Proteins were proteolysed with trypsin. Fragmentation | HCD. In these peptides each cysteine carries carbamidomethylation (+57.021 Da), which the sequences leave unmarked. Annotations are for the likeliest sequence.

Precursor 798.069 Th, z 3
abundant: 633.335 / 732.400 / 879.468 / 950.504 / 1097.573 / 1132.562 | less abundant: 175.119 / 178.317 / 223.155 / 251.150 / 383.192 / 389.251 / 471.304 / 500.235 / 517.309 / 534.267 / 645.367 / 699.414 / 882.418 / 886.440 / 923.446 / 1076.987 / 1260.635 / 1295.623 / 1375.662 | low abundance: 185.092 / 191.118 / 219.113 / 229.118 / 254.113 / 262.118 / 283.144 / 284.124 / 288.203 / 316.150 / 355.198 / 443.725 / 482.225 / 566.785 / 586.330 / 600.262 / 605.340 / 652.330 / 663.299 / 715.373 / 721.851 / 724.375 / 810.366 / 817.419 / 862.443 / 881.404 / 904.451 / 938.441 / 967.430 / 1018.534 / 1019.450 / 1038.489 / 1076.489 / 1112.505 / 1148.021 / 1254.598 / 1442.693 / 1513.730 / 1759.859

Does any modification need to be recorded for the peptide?
No modifications to list.

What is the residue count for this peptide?
21 residues in total.

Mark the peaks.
[(175.119, "y1"), (288.203, "y2"), (389.251, "y3"), (517.309, "y4"), (645.367, "y5"), (732.400, "y6"), (879.468, "y7"), (950.504, "y8"), (1097.573, "y9"), (1260.635, "y10"), (1375.662, "y11"), (1759.859, "y15"), (251.150, "b2"), (534.267, "b5"), (633.335, "b6"), (817.419, "b8"), (904.451, "b9"), (1132.562, "b11"), (566.785, "b11^2"), (1295.623, "b12"), (1442.693, "b13"), (721.851, "b13^2"), (1513.730, "b14"), (938.441, "b17^2"), (715.373, "y6-NH3"), (862.443, "y7-NH3"), (886.440, "b9-H2O"), (443.725, "b9-H2O^2"), (223.155, "a2"), (605.340, "a6"), (185.092, "int PS"), (191.118, "int FA-CO"), (219.113, "int FA"), (229.118, "int LD"), (284.124, "int PAD"), (316.150, "int SLD"), (383.192, "int PADV"), (500.235, "int PSSLD"), (663.299, "int PSSLDY")]

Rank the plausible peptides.
HLPADVPSSLDYFAFSQQTLR - very high, 99%

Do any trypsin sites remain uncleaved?
No site was missed.

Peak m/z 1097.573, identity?
What appears at m/z 1097.573 is y9, namely the last 9 residues (FAFSQQTLR), charge 1+.

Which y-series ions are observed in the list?
y1, y2, y3, y4, y5, y6, y7, y8, y9, y10, y11 and y15.